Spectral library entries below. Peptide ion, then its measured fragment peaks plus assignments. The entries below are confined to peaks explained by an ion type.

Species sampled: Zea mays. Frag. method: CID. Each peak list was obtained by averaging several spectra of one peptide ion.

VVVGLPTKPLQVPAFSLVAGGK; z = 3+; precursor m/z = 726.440
298.2062	8 b3
355.2279	20 b4
369.2437	20 internal VVGL
431.2535	6 y5
440.3169	15 a5
468.3094	30 b5
473.7630	32 y10++
523.2989	5 y11++
566.8504	11 b11++
567.3502	11 b11++ isotope
616.3833	7 b12++
631.3699	12 y7
632.3645	3 y7 isotope
665.3879	26 internal PTKPLQ
778.4337	15 y8
794.4991	4 b8
849.4682	12 y9
855.4871	81 y17++
912.0238	10 y18++
931.5409	2 y19-H2O++
940.5398	44 y19++
946.5217	100 y10
990.0713	60 y20++
1004.6374	5 b10
1045.5875	9 y11
1132.6985	10 b11
1231.7634	12 b12
Confidence: almost certain, 99%

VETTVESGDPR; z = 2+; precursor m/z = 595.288
229.1166	11 b2
272.1662	59 y2
273.1740	8 y2 isotope
312.1504	9 b3-H2O
413.1957	32 b4-H2O
444.2155	9 y4
472.2205	6 y9-H2O++
502.2808	6 a5
512.2622	13 b5-H2O
530.2743	12 b5
531.2437	35 y5
586.2756	10 precursor-H2O++
586.7689	11 precursor-NH3++
641.3081	7 b6-H2O
642.2683	5 y6-H2O
659.3165	6 b6
660.2852	100 y6
746.3482	7 b7
759.3519	60 y7
860.4011	50 y8
900.3803	11 b9-H2O
918.3918	8 b9
961.4454	83 y9
1072.4781	5 y10-H2O
1090.4901	14 y10
Confidence: almost certain, 99%

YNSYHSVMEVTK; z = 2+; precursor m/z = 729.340
248.1560	21 y2
278.1072	12 b2
510.1943	20 b4-H2O
528.2003	7 b4
590.7810	56 y10++
607.3039	33 y5
637.2629	51 a5
665.2585	28 b5
706.3742	23 y6
720.3300	81 precursor-H2O++
720.8254	100 precursor-NH3++
752.2921	24 b6
793.4024	80 y7
833.3473	15 b7-H2O
851.3632	36 b7
930.4603	80 y8
1093.5201	25 y9
1094.5360	33 y9 isotope
1111.4309	46 b9
1180.5590	14 y10
1210.5010	10 b10
Confidence: almost certain, 99%